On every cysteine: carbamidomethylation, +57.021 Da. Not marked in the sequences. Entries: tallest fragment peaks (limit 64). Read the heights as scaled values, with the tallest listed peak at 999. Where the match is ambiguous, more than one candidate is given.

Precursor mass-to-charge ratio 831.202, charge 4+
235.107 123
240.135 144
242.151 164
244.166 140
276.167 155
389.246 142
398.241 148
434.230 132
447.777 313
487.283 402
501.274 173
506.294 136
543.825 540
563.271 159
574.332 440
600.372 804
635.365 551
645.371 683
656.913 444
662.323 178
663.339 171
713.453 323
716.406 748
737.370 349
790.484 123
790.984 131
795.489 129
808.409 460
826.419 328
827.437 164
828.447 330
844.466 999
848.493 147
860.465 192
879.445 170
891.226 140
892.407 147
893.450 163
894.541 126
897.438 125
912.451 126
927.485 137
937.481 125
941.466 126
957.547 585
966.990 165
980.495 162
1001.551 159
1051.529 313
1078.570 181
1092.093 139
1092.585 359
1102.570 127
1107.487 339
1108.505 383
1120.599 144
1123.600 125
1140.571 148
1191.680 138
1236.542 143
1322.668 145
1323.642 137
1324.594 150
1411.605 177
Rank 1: IREHVPQLLLLLTAGQSEDSYLQAANALTR at M+1 - medium or IREHVPQLLLLLTAGQ[+0.9840]SEDSYLQAANALTR - very low
Protein match: Collagen alpha-3(VI) chain (COL6A3, P12111); Position in protein: 739-768; Organism: Homo sapiens; Observed mass: 3320.779 Da (M+1 peak)
Peaks accounted for, assuming the first: y(2) at 276.167; y(3) at 389.246; y(5) at 574.332; y(6) at 645.371; y(7) at 716.406; y(8) at 844.466; y(9) at 957.547; y(10) at 1120.599; y(12) at 1322.668; b(5) at 635.365; b(7) at 860.465; b(8)++ at 487.283; b(9)++ at 543.825; b(10)++ at 600.372; b(11)++ at 656.913; b(12)++ at 713.453; y(8)-NH3 at 827.437; b(14)-H2O++ at 790.484; b(14)-NH3++ at 790.984; b(20)-H2O++ at 1092.093; b(20)-NH3++ at 1092.585; int(QL) at 242.151; y(8)-NH3 13C at 828.447

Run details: The analysed material came from Homo sapiens. Recorded for this sample: material: lung tissue; clinical group: adjacent non-malignant lung tissue; method: nanoLC-MS/MS, Q Exactive Plus, data-dependent, label-free. Protease for the digest: trypsin. Fragmented using HCD.